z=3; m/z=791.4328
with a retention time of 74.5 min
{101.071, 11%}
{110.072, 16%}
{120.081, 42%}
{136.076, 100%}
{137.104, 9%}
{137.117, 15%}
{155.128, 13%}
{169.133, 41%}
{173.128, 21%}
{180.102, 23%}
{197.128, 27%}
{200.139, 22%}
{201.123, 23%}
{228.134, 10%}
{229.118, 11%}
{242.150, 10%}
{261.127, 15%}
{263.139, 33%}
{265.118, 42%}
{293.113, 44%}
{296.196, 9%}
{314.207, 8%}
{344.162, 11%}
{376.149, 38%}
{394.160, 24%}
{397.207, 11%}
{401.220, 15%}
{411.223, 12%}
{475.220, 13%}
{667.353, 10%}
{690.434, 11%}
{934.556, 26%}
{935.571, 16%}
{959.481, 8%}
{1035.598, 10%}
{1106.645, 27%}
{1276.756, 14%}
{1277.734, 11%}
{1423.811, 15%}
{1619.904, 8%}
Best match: YETVIM(ox)PVFGIATPFHIATIK(+8) 85%
Molecular formula: C107[13C]6H174N22[15N]2O29S | Calculated mass: 2371.2741 Da | Precursor error: +1.0 ppm | Intensity explained: 77% | Backbone bonds with an ion: 9 of 20 | Neutral mass: 2371.277 Da | Residues the ladder does not order: Y1-E2, V4-V8, G10-I11, P14-F15, H16-I20
Marked peaks: 110.072 [Imm-H], 120.081 [Imm-F], 136.076 [Imm-Y], 137.117 [y1-H2O], 155.128 [y1], 169.133 [PV-CO internal], 173.128 [TV-CO internal], 197.128 [PV internal], 201.123 [TV internal], 242.150 [GIA internal], 261.127 [IM(ox) internal], 265.118 [a2], 293.113 [b2], 296.196 [TVI-H2O internal], 314.207 [TVI internal], 344.162 [M(ox)PV internal], 376.149 [b3-H2O], 394.160 [b3], 401.220 [PVFG internal], 475.220 [b4-H2O], 667.353 [PFHIAT internal], 690.434 [y6], 934.556 [y8], 1035.598 [y9], 1106.645 [y10], 1276.756 [y12], 1423.811 [y13]

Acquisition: The sample analysed here came from Homo sapiens. Sample details: strain: HEK293T; material: nuclear extract pull-down; extract: mononucleosome pull-down, in-gel digest; bait: H2AK119ub1 mononucleosome and unmodified H2A mononucleosome mixed. The digest was prepared with trypsin. Spectra from Q Exactive, fragmentation method HCD.